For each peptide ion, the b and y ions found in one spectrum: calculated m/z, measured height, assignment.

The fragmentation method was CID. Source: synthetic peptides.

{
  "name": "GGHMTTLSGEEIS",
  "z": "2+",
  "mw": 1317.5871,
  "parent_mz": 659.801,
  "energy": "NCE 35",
  "MZ": [219.13, 252.11, 293.13, 348.18, 383.15, 393.18, 477.22, 484.20, 486.22, 534.24, 550.74, 585.24, 607.28, 621.27, 631.29, 698.33, 734.36, 785.36, 835.40, 842.38, 936.45, 971.43, 1067.49, 1100.47, 1213.55],
  "relInt": [5, 1, 1, 3, 3, 1, 3, 6, 5, 6, 62, 20, 100, 12, 8, 24, 5, 15, 3, 3, 2, 18, 2, 73, 1],
  "assignment": ["y2", "b3", "b6++", "y3", "b4", "b8++", "y4", "b5", "b10++", "y5", "b11++", "b6", "b12++", "y6", "y12++", "b7", "y7", "b8", "y8", "b9", "y9", "b10", "y10", "b11", "b12"]
}

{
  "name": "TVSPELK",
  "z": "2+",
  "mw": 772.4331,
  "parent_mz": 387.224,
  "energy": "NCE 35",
  "MZ": [147.11, 201.12, 260.20, 287.17, 288.16, 336.70, 486.29, 514.25, 573.32, 627.33, 672.39],
  "relInt": [1, 31, 3, 1, 3, 1, 4, 2, 100, 1, 1],
  "assignment": ["y1", "b2", "y2", "y5++", "b3", "y6++", "y4", "b5", "y5", "b6", "y6"]
}

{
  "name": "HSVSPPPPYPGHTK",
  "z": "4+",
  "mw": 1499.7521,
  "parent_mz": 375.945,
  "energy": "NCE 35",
  "MZ": [129.08, 147.11, 148.09, 180.44, 193.11, 206.10, 225.10, 248.16, 254.63, 267.14, 270.15, 299.49, 303.16, 324.17, 331.84, 351.68, 364.19, 385.22, 393.20, 400.21, 411.20, 426.23, 442.24, 448.73, 455.24, 481.74, 497.26, 508.25, 539.29, 545.79, 589.30, 605.30, 702.36, 799.41, 962.47],
  "relInt": [1, 1, 1, 1, 1, 2, 1, 1, 21, 1, 2, 3, 42, 2, 8, 10, 39, 1, 17, 28, 21, 1, 1, 100, 1, 1, 60, 20, 5, 8, 1, 1, 1, 1, 1],
  "assignment": ["y3+++", "y1", "y4+++", "y5+++", "y3++", "b4++", "b2", "y2", "b5++", "y7+++", "y5++", "y8+++", "b6++", "b3", "y9+++", "y6++", "y10+++", "y3", "y11+++", "y7++", "b4", "y12+++", "y4", "y8++", "y13+++", "b9++", "y9++", "b5", "y5", "y10++", "y11++", "b6", "y6", "y7", "b9"]
}

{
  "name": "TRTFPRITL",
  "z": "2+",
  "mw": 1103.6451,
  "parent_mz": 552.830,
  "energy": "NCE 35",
  "MZ": [233.15, 251.67, 258.16, 300.20, 302.17, 346.23, 359.20, 380.22, 424.26, 436.76, 487.28, 502.31, 502.33, 506.27, 599.39, 603.32, 746.46, 759.43, 847.50, 872.51, 973.56],
  "relInt": [19, 1, 19, 23, 2, 2, 11, 82, 2, 17, 47, 24, 24, 28, 53, 4, 36, 1, 100, 1, 1],
  "assignment": ["y2", "y4++", "b2", "y5++", "b5++", "y3", "b3", "b6++", "y7++", "b7++", "b8++", "y8++", "y4", "b4", "y5", "b5", "y6", "b6", "y7", "b7", "b8"]
}

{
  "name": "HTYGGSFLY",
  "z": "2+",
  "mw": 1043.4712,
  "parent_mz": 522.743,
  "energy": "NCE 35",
  "MZ": [182.08, 230.10, 239.11, 258.61, 295.17, 302.13, 375.66, 402.18, 432.21, 442.23, 459.20, 516.22, 529.27, 586.29, 603.25, 643.31, 750.32, 806.37, 863.40, 907.42],
  "relInt": [30, 1, 1, 1, 12, 1, 8, 1, 71, 3, 1, 1, 1, 1, 5, 1, 41, 1, 100, 1],
  "assignment": ["y1", "b4++", "b2", "b5++", "y2", "b6++", "b7++", "b3", "b8++", "y3", "b4", "b5", "y4", "y5", "b6", "y6", "b7", "y7", "b8", "y8"]
}

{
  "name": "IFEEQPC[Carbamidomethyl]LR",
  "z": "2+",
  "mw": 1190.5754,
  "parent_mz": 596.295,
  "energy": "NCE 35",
  "MZ": [175.12, 261.16, 273.15, 288.20, 337.18, 390.20, 401.70, 448.23, 466.22, 519.24, 539.75, 545.29, 647.30, 673.35, 744.36, 802.39, 904.39, 931.43, 1017.47, 1078.50],
  "relInt": [1, 19, 1, 2, 1, 9, 1, 3, 5, 14, 16, 100, 37, 26, 1, 23, 2, 53, 4, 4],
  "assignment": ["y1", "b2", "y4++", "y2", "y5++", "b3", "y6++", "y3", "y7++", "b4", "y8++", "y4", "b5", "y5", "b6", "y6", "b7", "y7", "b8", "y8"]
}

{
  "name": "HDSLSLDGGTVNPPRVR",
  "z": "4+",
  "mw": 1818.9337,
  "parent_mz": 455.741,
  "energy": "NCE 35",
  "MZ": [170.57, 175.12, 176.45, 227.11, 253.09, 264.17, 270.62, 274.19, 279.84, 313.52, 327.17, 332.53, 340.13, 351.54, 369.72, 384.68, 389.88, 413.19, 419.26, 427.57, 430.29, 441.70, 469.78, 492.23, 494.28, 498.29, 516.26, 523.29, 526.80, 527.34, 540.24, 549.28, 561.63, 584.32, 598.78, 624.39, 640.86, 647.31, 653.33, 684.37, 695.83, 738.44, 768.35, 773.88, 784.43, 823.42, 825.37, 837.51, 882.40, 938.55, 1167.62],
  "relInt": [1, 4, 1, 3, 4, 1, 3, 1, 1, 13, 33, 2, 4, 5, 13, 84, 56, 55, 77, 39, 5, 20, 42, 14, 2, 81, 1, 12, 100, 100, 94, 4, 2, 45, 3, 1, 3, 3, 45, 1, 1, 1, 9, 1, 1, 1, 1, 1, 1, 1, 1],
  "assignment": ["b3++", "y1", "y4+++", "b4++", "b2", "y4++", "b5++", "y2", "y7+++", "y8+++", "b6++", "y9+++", "b3", "y10+++", "y6++", "b7++", "y11+++", "b8++", "y7++", "y12+++", "y3", "b9++", "y8++", "b10++", "y14+++", "y9++", "b15+++", "y15+++", "y10++", "y4", "b5", "b16+++", "y16+++", "y11++", "b12++", "y5", "y12++", "b13++", "b6", "y13++", "b14++", "y6", "b7", "b15++", "y15++", "b16++", "b8", "y7", "b9", "y8", "y11"]
}

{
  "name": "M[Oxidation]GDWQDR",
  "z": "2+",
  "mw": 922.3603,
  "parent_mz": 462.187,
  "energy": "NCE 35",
  "MZ": [175.12, 205.06, 290.15, 302.65, 320.09, 360.16, 418.20, 506.17, 604.28, 634.23, 719.31, 749.26, 776.33],
  "relInt": [49, 31, 55, 12, 50, 6, 70, 22, 100, 17, 46, 29, 35],
  "assignment": ["y1", "b2", "y2", "y4++", "b3", "y5++", "y3", "b4", "y4", "b5", "y5", "b6", "y6"]
}

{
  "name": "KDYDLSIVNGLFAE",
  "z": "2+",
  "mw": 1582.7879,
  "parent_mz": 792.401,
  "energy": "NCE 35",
  "MZ": [244.13, 366.17, 407.19, 418.21, 467.75, 479.25, 522.22, 524.77, 536.27, 553.28, 609.82, 635.30, 650.31, 683.36, 718.87, 722.34, 749.38, 835.42, 862.47, 934.49, 949.50, 1048.53, 1062.58, 1105.55, 1177.61, 1218.64, 1340.67, 1365.70, 1436.74, 1455.70],
  "relInt": [1, 26, 3, 1, 1, 3, 10, 1, 10, 2, 8, 60, 54, 27, 37, 32, 89, 100, 26, 96, 57, 31, 9, 8, 4, 76, 2, 49, 6, 1],
  "assignment": ["b2", "y3", "b3", "b7++", "b8++", "y4", "b4", "b9++", "y5", "b10++", "b11++", "b5", "y6", "b12++", "b13++", "b6", "y7", "b7", "y8", "b8", "y9", "b9", "y10", "b10", "y11", "b11", "y12", "b12", "b13", "y13"]
}

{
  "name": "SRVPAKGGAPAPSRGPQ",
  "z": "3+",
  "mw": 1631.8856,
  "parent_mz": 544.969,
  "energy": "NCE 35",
  "MZ": [172.11, 229.13, 244.13, 244.14, 256.15, 301.15, 320.20, 321.17, 343.21, 348.71, 356.69, 377.22, 405.22, 412.74, 440.74, 457.25, 461.27, 469.25, 496.79, 497.76, 511.30, 561.80, 588.83, 597.32, 639.39, 641.34, 645.85, 666.88, 695.38, 695.39, 696.42, 712.37, 753.44, 773.43, 809.43, 824.47, 880.46, 921.53, 937.48, 992.56, 994.51],
  "relInt": [1, 1, 14, 14, 1, 2, 2, 34, 24, 5, 3, 3, 52, 25, 7, 3, 7, 1, 26, 13, 36, 2, 1, 1, 20, 100, 6, 6, 14, 14, 4, 16, 5, 1, 100, 57, 2, 1, 3, 2, 6],
  "assignment": ["b3++", "y4++", "y2", "b2", "b5++", "y3", "b6++", "y6++", "b3", "b7++", "y7++", "b8++", "y8++", "b9++", "y9++", "y4", "b10++", "y10++", "b11++", "y11++", "b5", "y12++", "b13++", "y13++", "b6", "y6", "y14++", "b14++", "y15++", "b15++", "b7", "y7", "b8", "y16++", "y8", "b9", "y9", "b10", "y10", "b11", "y11"]
}

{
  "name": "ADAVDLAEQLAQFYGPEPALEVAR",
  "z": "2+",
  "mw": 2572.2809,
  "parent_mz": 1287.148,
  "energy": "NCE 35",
  "MZ": [357.18, 472.20, 474.27, 585.29, 587.35, 656.33, 658.39, 674.85, 755.44, 774.40, 785.37, 884.48, 913.43, 959.49, 981.54, 995.01, 1026.51, 1038.56, 1051.55, 1097.55, 1158.60, 1201.62, 1225.61, 1251.63, 1348.69, 1372.67, 1476.75, 1535.74, 1547.79, 1592.76, 1660.87, 1689.81, 1788.93, 1818.85, 1915.91, 1917.97, 1986.94, 1989.01],
  "relInt": [1, 1, 2, 1, 3, 2, 1, 1, 18, 1, 2, 1, 4, 1, 37, 1, 11, 100, 1, 11, 1, 46, 13, 1, 37, 24, 17, 35, 18, 13, 5, 1, 3, 5, 1, 2, 2, 2],
  "assignment": ["b4", "b5", "y4", "b6", "y5", "b7", "y6", "y12++", "y7", "y14++", "b8", "y8", "b9", "y17++", "y9", "y18++", "b10", "y10", "y19++", "b11", "y21++", "y11", "b12", "y23++", "y12", "b13", "y13", "b14", "y14", "b15", "y15", "b16", "y16", "b17", "b18", "y17", "b19", "y18"]
}